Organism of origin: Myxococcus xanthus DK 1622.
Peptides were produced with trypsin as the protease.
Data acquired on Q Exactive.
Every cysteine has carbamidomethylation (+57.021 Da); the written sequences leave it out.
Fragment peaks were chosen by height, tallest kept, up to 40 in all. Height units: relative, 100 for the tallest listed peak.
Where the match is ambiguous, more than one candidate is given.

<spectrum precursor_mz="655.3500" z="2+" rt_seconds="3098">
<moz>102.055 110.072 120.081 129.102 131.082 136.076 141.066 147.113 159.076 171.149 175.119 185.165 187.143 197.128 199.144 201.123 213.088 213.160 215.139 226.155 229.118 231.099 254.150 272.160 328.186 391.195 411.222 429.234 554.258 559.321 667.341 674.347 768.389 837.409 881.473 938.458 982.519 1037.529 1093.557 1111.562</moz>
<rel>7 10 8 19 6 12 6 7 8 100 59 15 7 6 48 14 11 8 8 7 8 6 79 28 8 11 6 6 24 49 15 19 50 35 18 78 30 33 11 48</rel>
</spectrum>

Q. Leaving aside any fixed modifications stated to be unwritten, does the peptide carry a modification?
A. Negative.

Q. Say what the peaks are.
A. y1 at 175.12; y3 at 391.20; y4 at 554.26; y5 at 667.34; y6 at 768.39; y7 at 881.47; y8 at 982.52; y9 at 1111.56; b2 at 199.14; b3 at 328.19; b4 at 429.23; y9-H2O at 1093.56; b4-H2O at 411.22; a2 at 171.15; internal TL-CO at 187.14; internal TL-H2O at 197.13; internal VE-CO at 201.12; internal ET-H2O at 213.09; internal TL at 215.14; internal VE at 229.12; internal ET at 231.10; immonium E at 102.06; immonium Y at 136.08

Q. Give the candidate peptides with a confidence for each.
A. VVETLTLYSER
Probability: 90%
Looks chimeric with: GTIVTYDGIVDR/2 at m/z 654.84, with b2 at 159.08; b3 at 272.16; y5 at 559.32; y6 at 674.35; y7 at 837.41; y8 at 938.46; y9 at 1037.53